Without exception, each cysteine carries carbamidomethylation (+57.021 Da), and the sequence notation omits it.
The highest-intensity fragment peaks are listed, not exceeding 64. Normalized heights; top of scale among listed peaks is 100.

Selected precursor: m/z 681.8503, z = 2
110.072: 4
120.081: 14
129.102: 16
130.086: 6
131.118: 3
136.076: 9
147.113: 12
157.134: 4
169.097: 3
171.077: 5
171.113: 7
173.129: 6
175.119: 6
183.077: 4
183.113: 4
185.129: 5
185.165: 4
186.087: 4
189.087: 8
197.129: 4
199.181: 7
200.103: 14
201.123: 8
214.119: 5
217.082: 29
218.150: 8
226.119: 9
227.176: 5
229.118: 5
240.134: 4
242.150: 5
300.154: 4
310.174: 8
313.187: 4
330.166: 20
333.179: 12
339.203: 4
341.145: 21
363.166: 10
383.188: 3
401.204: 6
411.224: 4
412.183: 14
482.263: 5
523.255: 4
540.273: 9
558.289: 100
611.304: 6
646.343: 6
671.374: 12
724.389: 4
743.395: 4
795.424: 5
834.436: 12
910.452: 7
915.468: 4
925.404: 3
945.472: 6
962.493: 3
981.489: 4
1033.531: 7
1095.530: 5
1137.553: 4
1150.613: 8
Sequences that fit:
1. TDIAQYIPQDAK (0.99)
Mods: none | Theoretical neutral mass: 1361.6827 Da | Precursor mass error: +2.5 ppm | Matched intensity: 69% | Bonds covered: 9 of 11 | Protein match: rRNA adenine N(6)-methyltransferase (SFRICE_005484, A0A2H1W125) | Position in protein: 117-128 | Species: Spodoptera frugiperda
Matched peaks:
* 129.10 = y1-H2O
* 130.09 = y1-NH3
* 136.08 = Y immonium
* 147.11 = y1
* 157.13 = int. IA-CO
* 185.13 = int. IA
* 189.09 = a2
* 200.10 = int. AQ
* 201.12 = y2-NH3
* 217.08 = b2
* 218.15 = y2
* 226.12 = int. PQ
* 229.12 = int. DI
* 300.15 = int. DIA
* 313.19 = int. IAQ
* 330.17 = b3
* 333.18 = y3
* 339.20 = int. IPQ
* 341.15 = int. PQD
* 363.17 = int. AQY
* 401.20 = b4
* 412.18 = int. PQDA
* 540.27 = y5-H2O
* 558.29 = y5
* 671.37 = y6
* 834.44 = y7
* 945.47 = y8-NH3
* 962.49 = y8
* 1033.53 = y9

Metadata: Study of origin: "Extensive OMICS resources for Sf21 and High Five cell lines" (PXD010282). Species in the dataset: Spodoptera frugiperda and Trichoplusia ni. The sample: strain: Sf21; material: cells; extract: tryptic peptides, high pH reversed-phase prefractionated; method: MaxQuant Andromeda peak list, HCD FTMS. The sample was digested using trypsin. Fragment peaks have been charge-reduced to 1+ wherever their charge could be determined.